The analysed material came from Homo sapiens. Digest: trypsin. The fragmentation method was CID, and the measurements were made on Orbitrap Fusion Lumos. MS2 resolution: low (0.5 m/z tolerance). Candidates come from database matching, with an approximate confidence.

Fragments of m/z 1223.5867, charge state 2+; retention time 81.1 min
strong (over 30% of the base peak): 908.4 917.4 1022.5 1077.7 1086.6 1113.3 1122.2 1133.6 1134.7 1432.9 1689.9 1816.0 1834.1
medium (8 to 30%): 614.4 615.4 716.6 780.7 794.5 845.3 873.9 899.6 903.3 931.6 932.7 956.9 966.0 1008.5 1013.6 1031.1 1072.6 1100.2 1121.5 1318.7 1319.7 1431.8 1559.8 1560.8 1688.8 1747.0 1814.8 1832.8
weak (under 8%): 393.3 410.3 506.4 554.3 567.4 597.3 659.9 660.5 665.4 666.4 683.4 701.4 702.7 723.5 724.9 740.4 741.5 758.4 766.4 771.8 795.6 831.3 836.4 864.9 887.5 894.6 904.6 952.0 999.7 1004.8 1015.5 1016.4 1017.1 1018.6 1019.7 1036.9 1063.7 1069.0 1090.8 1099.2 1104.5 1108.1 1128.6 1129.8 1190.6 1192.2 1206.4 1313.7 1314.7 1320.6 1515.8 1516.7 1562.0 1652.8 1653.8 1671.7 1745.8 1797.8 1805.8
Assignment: (tmt)-YLC(cam)GAHSDGQLQEGSPIQAW (0.99)
Mods: a TMT 6/10/11-plex tag on the N-terminus and carbamidomethylation on C3; Elemental formula: C104[13C]4H161N28[15N]O34S; Precursor mass error: +0.1 ppm; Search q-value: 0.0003; Precursor neutral mass: 2445.159 Da; Cleavage: one end was not made by the enzyme
Labelled peaks: 393.3 (b1); 506.4 (b2); 597.3 (y5-NH3); 614.4 (y5); 615.4 (y5 isotope); 666.4 (b3); 683.4 (y6-H2O); 701.4 (y6); 716.6 (b11²⁺); 723.5 (b4); 740.4 (y7-H2O); 758.4 (y7); 766.4 (a5); 794.5 (b5); 795.6 (b5 isotope); 887.5 (y8); 931.6 (b6); 932.7 (b6 isotope); 1015.5 (y9); 1016.4 (y9 isotope); 1018.6 (b7); 1019.7 (b7 isotope); 1121.5 (b19²⁺); 1128.6 (y10); 1133.6 (b8); 1190.6 (b9); 1313.7 (y12); 1318.7 (b10); 1431.8 (b11); 1515.8 (y14); 1559.8 (b12); 1652.8 (y15); 1671.7 (b13-NH3); 1688.8 (b13); 1745.8 (b14); 1814.8 (b15-H2O); 1832.8 (b15)